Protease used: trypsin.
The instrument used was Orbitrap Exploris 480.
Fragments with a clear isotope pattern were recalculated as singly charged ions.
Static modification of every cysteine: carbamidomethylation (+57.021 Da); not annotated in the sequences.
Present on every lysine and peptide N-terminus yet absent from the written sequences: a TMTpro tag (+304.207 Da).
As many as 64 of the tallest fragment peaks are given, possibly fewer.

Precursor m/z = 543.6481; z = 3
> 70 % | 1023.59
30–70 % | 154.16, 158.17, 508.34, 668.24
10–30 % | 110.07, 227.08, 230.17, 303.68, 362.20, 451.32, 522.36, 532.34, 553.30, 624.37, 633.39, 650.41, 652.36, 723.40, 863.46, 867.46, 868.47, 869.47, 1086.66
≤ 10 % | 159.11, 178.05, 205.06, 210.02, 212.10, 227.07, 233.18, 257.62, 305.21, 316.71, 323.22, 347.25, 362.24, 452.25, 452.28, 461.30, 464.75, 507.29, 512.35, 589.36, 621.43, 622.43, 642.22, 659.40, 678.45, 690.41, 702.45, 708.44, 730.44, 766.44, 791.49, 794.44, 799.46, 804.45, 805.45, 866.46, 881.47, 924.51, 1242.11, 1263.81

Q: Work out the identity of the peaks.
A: 451.32 -> y1, 508.34 -> y2, 621.43 -> y3, 678.45 -> y4, 362.24 -> b1, 461.30 -> b2, 532.34 -> b3, 633.39 -> b4, 690.41 -> b5, 804.45 -> b6, 305.21 -> cleaved tag

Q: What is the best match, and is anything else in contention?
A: GVATGNM(+15.99)GIGK
Certainty: 99%

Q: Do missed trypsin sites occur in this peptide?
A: No site was missed.

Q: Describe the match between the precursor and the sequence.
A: m/z calculated: 543.6477. Resulting error: +0.7 ppm.

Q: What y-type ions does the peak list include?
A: y1, y2, y3 and y4.

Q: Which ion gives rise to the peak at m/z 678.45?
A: Peak at m/z 678.45, assigned y4: the last 4 residues (GIGK), charge 1+.